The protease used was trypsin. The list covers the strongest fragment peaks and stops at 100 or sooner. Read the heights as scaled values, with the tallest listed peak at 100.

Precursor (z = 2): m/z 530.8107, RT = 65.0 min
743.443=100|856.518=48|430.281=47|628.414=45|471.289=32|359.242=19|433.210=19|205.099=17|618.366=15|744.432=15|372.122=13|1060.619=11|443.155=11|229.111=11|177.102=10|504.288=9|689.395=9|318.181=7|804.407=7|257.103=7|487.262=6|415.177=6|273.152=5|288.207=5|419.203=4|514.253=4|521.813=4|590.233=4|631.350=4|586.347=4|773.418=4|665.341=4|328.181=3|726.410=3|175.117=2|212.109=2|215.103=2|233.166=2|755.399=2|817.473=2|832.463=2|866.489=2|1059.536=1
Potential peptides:
  GFLDVVAALR (prob. 99%)
PTMs: none
Chemical formula: C49H81N13O13
Explained intensity: 67%
Observed mass: 1059.607 Da
Ion assignments: {"y1": 175.117, "y2": 288.207, "y3": 359.242, "y4": 430.281, "y6": 628.414, "y7": 743.443, "y8": 856.518, "b2": 205.099, "b3": 318.181, "b4": 433.210, "b6": 631.350, "b8": 773.418, "y7-NH3": 726.410, "b5-H2O": 514.253, "b8-H2O": 755.399, "a2": 177.102, "precursor-H2O 2+": 521.813, "precursor": 1060.619, "int DV": 215.103}